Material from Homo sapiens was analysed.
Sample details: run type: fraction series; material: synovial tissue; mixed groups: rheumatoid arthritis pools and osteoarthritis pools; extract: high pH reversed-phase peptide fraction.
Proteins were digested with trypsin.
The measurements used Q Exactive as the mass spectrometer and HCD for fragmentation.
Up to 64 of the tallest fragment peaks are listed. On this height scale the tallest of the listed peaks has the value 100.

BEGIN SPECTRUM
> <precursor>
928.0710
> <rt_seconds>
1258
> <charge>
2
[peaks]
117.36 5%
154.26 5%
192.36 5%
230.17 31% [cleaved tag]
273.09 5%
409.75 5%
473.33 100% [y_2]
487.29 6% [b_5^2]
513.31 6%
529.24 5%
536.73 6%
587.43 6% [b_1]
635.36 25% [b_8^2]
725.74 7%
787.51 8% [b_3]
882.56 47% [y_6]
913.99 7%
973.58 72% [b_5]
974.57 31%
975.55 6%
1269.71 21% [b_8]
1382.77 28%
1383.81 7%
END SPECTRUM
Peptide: [TMT6plex]-K[TMT6plex]AEADPQAIPK[TMT6plex]
Conf.: 98%
Modifications: a TMT 6/10/11-plex tag on the N-terminus, a TMT 6/10/11-plex tag on K1 and a TMT 6/10/11-plex tag on K11
Monoisotopic mass: 1854.1183 Da
Mass error: +4.9 ppm
Matched intensity: 71%
Bonds covered: 5 of 10
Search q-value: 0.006
Organism: Homo sapiens